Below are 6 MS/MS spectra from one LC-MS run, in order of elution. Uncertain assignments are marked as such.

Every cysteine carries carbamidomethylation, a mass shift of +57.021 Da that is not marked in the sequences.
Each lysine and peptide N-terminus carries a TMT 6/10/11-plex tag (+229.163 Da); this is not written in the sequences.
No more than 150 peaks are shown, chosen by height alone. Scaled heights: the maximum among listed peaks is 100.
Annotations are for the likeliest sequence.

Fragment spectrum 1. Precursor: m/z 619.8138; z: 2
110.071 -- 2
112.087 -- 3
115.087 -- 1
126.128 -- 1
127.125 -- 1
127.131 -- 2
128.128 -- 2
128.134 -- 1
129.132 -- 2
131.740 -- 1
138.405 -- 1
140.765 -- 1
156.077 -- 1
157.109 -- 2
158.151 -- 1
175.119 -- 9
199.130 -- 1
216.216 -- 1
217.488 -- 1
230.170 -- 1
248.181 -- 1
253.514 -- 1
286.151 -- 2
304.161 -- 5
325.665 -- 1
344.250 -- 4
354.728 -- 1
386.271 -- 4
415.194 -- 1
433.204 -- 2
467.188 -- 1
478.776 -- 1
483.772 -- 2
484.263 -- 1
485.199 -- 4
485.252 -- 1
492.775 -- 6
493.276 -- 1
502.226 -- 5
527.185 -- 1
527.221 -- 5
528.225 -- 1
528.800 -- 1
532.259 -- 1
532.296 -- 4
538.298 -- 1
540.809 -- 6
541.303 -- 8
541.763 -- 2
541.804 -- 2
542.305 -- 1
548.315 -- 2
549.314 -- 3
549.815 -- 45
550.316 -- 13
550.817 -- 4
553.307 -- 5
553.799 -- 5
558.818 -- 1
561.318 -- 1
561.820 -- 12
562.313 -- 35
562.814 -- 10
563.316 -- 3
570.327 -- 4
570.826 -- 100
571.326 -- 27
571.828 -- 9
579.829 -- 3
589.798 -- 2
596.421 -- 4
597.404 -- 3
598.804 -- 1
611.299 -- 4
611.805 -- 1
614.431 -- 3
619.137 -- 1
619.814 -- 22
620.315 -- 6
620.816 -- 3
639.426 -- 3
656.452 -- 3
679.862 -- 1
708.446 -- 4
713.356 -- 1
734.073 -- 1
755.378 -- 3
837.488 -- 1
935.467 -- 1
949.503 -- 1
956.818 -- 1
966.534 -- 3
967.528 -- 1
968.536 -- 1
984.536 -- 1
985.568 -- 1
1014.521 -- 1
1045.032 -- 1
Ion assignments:
112.087: Imm-R-NH3
126.128: reporter ion
127.125: reporter ion
127.131: reporter ion
128.128: reporter ion
128.134: reporter ion
129.132: reporter ion
157.109: y(1)-H2O
175.119: y(1)
230.170: intact tag
286.151: y(2)-H2O
304.161: y(2)
354.728: b(4)-H3PO4^2
386.271: b(1)
415.194: y(3)-H2O
433.204: y(3)
483.772: b(6)-H3PO4^2
502.226: y(4)-H3PO4
570.826: precursor-H3PO4^2
571.326: precursor-H3PO4^2 iso1
571.828: precursor-H3PO4^2 iso2
611.299: precursor-NH3^2
611.805: precursor-NH3^2 iso1
619.814: precursor^2
620.315: precursor^2 iso1
620.816: precursor^2 iso2
639.426: b(3)
708.446: b(4)-H3PO4
755.378: y(6)-H3PO4
837.488: b(5)-H3PO4
935.467: b(5)
966.534: b(6)-H3PO4
Possible identities: {"RPRS(ph)EER": "favoured, 80%"}
Neutral mass: 1237.613 Da

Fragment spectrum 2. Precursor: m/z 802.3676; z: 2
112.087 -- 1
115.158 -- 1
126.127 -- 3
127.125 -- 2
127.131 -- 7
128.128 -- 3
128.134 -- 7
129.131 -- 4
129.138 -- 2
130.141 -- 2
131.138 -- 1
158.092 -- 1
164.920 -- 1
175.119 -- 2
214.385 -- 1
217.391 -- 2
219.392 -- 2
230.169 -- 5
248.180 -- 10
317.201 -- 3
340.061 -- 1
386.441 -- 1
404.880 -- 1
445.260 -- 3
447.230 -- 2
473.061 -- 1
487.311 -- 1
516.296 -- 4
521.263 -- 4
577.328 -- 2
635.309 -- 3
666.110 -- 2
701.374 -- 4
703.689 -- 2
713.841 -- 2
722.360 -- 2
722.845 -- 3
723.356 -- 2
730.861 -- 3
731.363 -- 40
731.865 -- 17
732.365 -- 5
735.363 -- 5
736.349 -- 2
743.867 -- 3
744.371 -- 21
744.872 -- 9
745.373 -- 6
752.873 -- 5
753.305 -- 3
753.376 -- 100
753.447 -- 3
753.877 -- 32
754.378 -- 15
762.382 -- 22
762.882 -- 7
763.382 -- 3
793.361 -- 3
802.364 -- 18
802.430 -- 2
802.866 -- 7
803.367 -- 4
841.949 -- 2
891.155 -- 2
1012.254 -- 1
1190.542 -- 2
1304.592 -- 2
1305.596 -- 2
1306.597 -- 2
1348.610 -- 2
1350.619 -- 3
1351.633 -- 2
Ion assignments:
112.087: Imm-R-NH3
126.127: reporter ion
127.125: reporter ion
127.131: reporter ion
128.128: reporter ion
128.134: reporter ion
129.131: reporter ion
129.138: reporter ion
130.141: reporter ion
131.138: reporter ion
158.092: y(1)-NH3
175.119: y(1)
230.169: intact tag
317.201: b(1)
445.260: b(2)
447.230: y(4)
516.296: b(3)
635.309: y(6)
701.374: b(5)
753.376: precursor-H3PO4^2
753.877: precursor-H3PO4^2 iso1
754.378: precursor-H3PO4^2 iso2
793.361: precursor-H2O^2
802.364: precursor^2
802.866: precursor^2 iso1
803.367: precursor^2 iso2
Possible identities: {"SQAGQTS(ph)TSGQSR": "uncertain, 50%", "SQAGQT(ph)STSGQSR": "outside chance, 25%"}
Same sequence; the site is what is uncertain.
Neutral mass: 1602.721 Da

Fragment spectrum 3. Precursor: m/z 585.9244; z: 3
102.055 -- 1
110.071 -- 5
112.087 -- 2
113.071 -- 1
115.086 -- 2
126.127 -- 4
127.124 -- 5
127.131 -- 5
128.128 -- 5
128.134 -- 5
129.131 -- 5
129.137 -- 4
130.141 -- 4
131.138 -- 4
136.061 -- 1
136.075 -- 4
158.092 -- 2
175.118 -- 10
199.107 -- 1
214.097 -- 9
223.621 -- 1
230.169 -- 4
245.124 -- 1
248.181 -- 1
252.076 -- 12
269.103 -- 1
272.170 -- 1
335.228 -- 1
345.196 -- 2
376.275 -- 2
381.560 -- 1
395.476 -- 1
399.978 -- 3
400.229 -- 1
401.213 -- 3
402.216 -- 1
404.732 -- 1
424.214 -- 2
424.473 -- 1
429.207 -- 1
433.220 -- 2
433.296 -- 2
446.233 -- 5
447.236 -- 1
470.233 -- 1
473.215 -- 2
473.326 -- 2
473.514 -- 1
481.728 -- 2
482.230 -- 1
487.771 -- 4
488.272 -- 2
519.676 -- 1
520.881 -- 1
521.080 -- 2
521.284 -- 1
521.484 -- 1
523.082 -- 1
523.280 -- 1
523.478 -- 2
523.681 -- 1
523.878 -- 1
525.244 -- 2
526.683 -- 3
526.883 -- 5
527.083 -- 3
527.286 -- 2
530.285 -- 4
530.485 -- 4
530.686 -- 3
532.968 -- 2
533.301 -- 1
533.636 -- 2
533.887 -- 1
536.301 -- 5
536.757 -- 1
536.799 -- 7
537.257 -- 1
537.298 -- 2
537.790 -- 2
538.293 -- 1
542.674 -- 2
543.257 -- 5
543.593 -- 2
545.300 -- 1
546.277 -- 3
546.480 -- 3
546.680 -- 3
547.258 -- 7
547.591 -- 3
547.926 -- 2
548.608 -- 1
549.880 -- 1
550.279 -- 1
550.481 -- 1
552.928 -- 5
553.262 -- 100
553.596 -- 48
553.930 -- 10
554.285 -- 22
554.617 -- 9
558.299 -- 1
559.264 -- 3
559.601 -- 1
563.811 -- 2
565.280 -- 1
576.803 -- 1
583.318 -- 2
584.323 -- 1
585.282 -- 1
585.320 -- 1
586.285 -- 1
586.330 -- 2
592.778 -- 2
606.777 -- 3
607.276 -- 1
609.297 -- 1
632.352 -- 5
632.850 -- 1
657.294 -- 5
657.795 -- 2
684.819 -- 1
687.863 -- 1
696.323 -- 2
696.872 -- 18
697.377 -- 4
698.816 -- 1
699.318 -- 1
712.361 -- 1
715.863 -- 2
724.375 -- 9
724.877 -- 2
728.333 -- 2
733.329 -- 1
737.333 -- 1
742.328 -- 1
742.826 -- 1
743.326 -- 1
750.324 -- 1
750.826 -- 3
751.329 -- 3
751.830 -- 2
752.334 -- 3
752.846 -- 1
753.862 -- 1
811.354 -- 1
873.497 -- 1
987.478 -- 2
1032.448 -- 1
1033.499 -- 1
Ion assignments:
112.087: Imm-R-NH3
126.127: reporter ion
127.124: reporter ion
127.131: reporter ion
128.128: reporter ion
128.134: reporter ion
129.131: reporter ion
129.137: reporter ion
130.141: reporter ion
131.138: reporter ion
136.075: Imm-Y
158.092: y(1)-NH3
175.118: y(1)
223.621: y(4)^2
230.169: intact tag
245.124: y(2)-NH3
345.196: b(1)
424.214: b(6)-H3PO4^2
429.207: y(4)-NH3
446.233: y(4)
447.236: y(4) iso1
481.728: b(7)-H3PO4^2
482.230: b(7)-H3PO4^2 iso1
525.244: b(8)-H3PO4^2
547.258: y(10)-H3PO4^2
553.262: precursor-H3PO4^3
553.596: precursor-H3PO4^3 iso1
553.930: precursor-H3PO4^3 iso2
565.280: b(3)
606.777: b(9)-H3PO4^2
607.276: b(9)-H3PO4^2 iso1
609.297: y(5)
657.294: y(12)-H3PO4^2
657.795: y(12)-H3PO4^2 iso1
696.323: y(6)
698.816: b(11)-H3PO4^2
699.318: b(11)-H3PO4^2 iso1
742.328: b(12)-H3PO4^2
742.826: b(12)-H3PO4^2 iso1
743.326: b(12)-H3PO4^2 iso2
811.354: y(7)
Possible identities: {"DGYGS(ph)RDSYPSSR": "probable, 90%"}
Calculated monoisotopic mass: 1754.7464 Da; Source protein: RNA-binding motif protein, X chromosome (rbmx, Q7ZWA3); Neutral mass: 1754.751 Da; Residues whose order the peaks leave open: G2-Y3, G4-R6, P10-S12

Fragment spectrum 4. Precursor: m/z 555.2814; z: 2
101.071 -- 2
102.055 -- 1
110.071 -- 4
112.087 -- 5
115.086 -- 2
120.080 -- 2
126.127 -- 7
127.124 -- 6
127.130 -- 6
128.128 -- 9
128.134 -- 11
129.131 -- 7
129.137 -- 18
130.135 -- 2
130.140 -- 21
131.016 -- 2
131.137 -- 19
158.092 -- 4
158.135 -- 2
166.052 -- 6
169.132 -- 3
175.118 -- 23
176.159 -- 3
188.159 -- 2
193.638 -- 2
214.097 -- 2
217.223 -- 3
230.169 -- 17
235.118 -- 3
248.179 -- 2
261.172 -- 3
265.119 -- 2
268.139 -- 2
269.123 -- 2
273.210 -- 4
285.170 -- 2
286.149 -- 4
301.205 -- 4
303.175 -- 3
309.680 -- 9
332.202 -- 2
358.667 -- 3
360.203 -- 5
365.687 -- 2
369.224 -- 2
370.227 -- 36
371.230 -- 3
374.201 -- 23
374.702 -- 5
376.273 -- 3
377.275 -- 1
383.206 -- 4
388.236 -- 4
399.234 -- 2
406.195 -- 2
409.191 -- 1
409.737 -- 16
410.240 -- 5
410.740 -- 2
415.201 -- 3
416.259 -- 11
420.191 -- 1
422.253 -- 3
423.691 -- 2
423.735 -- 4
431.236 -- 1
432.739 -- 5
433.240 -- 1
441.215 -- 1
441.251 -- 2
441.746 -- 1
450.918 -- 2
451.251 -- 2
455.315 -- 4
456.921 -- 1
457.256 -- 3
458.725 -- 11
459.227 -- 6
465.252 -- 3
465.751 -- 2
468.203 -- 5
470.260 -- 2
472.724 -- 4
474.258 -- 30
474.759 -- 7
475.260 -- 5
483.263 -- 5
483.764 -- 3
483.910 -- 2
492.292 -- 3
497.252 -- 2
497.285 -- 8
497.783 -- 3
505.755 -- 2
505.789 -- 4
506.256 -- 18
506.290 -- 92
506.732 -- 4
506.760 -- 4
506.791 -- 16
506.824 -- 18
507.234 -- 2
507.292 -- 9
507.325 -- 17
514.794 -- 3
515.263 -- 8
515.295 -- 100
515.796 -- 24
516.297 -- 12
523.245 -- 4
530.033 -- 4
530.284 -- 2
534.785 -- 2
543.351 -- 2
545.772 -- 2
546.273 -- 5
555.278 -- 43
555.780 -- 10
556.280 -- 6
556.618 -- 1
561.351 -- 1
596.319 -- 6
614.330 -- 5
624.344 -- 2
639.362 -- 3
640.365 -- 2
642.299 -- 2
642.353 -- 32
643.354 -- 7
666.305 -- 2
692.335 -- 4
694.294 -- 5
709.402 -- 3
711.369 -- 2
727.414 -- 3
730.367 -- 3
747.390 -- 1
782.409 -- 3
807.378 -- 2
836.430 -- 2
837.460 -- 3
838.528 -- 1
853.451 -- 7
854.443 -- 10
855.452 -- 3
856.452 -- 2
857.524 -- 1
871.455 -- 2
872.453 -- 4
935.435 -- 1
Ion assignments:
101.071: Imm-Q
102.055: Imm-E
112.087: Imm-R-NH3
126.127: reporter ion
127.124: reporter ion
127.130: reporter ion
128.128: reporter ion
128.134: reporter ion
129.131: reporter ion
129.137: reporter ion
130.135: reporter ion
130.140: reporter ion
131.137: reporter ion
158.092: y(1)-NH3
175.118: y(1)
230.169: intact tag
273.210: a(1)
286.149: y(2)-NH3
301.205: b(1)
303.175: y(2)
370.227: b(2)-H3PO4
371.230: b(2)-H3PO4 iso1
399.234: y(3)-NH3
416.259: y(3)
468.203: b(2)
506.290: precursor-H3PO4^2
506.791: precursor-H3PO4^2 iso1
507.292: precursor-H3PO4^2 iso2
546.273: precursor-H2O^2
555.278: precursor^2
555.780: precursor^2 iso1
556.280: precursor^2 iso2
596.319: b(4)-H3PO4
624.344: y(5)-H2O
642.353: y(5)
643.354: y(5) iso1
666.305: a(4)
694.294: b(4)
709.402: b(5)-H3PO4
711.369: y(6)-H3PO4
807.378: b(5)
837.460: b(6)-H3PO4
935.435: b(6)
Possible identities: {"AS(ph)PELQR": "uncertain, 45%", "AS(ph)PEIQR": "outside chance, 20%"}
The I/L forms fit the peaks equally well.
Neutral mass: 1108.548 Da

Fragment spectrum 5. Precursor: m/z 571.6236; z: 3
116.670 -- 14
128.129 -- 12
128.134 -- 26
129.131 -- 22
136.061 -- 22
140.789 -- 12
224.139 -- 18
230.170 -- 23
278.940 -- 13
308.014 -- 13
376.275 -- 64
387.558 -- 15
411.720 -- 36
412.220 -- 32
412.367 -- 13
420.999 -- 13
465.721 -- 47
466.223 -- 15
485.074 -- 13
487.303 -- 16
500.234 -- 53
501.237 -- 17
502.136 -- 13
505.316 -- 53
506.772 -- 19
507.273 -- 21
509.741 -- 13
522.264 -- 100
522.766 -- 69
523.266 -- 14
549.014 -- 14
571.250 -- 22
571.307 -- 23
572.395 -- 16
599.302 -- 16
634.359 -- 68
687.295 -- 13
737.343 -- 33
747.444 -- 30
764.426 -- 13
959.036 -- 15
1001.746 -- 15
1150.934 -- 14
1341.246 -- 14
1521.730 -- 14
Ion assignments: no ion series assigned
Possible identities: unassigned
Neutral mass: 1711.849 Da

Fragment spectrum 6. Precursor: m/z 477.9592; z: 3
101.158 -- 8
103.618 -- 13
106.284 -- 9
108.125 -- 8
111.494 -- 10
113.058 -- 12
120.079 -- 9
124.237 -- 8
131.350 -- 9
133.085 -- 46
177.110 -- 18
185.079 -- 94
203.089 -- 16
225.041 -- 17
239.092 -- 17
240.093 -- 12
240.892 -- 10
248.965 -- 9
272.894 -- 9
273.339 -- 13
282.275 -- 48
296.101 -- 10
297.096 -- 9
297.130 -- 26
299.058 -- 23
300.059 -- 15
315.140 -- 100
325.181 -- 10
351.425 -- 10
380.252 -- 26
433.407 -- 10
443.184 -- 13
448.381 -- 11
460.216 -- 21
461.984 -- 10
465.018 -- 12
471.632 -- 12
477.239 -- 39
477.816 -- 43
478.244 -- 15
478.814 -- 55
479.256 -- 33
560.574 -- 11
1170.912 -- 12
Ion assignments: no ion series assigned
Possible identities: not identified
Neutral mass: 1430.856 Da

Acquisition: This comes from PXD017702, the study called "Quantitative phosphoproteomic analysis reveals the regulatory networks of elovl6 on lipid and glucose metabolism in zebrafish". The sample was obtained from Danio rerio. Conditions of this sample: material: liver; extract: IMAC phosphopeptide enrichment; tmt mix: wild type and elovl6 knockout livers. Peptides were produced with trypsin as the protease. Measured on Q Exactive Plus (HCD).